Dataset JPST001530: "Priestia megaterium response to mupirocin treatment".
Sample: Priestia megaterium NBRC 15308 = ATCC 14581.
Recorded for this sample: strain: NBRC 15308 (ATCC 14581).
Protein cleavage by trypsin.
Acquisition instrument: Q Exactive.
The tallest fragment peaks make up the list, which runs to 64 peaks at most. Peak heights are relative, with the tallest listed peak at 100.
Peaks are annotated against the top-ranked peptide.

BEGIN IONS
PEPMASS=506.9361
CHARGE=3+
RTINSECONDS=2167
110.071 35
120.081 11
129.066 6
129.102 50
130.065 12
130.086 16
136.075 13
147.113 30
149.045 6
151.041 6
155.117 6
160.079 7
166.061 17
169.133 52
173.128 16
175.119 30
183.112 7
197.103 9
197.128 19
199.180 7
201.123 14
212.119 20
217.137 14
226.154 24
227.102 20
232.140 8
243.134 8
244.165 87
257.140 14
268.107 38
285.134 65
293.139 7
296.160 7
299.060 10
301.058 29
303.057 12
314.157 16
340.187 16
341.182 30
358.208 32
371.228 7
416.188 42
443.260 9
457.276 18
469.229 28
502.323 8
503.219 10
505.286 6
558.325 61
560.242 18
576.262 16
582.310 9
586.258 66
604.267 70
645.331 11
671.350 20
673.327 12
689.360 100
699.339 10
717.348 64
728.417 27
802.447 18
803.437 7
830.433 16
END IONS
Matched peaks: 147.113 = y1 +K, 244.165 = y2 +P, 358.208 = y3 +N, 457.276 = y4 +V, 558.325 = y5 +T, 689.360 = y6 +M, 802.447 = y7 +L, 416.188 = b4, 503.219 = b5 +S, 604.267 = b6 +T, 717.348 = b7 +I, 830.433 = b8 +L, 129.102 = y1-H2O, 130.086 = y1-NH3, 226.154 = y2-H2O, 341.182 = y3-NH3, 671.350 = y6-H2O, 197.103 = b2-NH3, 586.258 = b6-H2O, 699.339 = b7-H2O, 173.128 = internal TV-CO, 183.112 = internal TV-H2O, 201.123 = internal TV
Leading candidate: GRSDSTILMTVNPK
Confidence in the match: 99%
Modified residues: none
Formula: C63H111N19O22S
Precursor error: -0.5 ppm
Intensity explained: 55%
Bonds covered: 10 of 13
Source protein: Polyisoprenyl-teichoic acid--peptidoglycan teichoic acid transferase TagU (lytR, A0A0B6AJ04)
Location: 95-108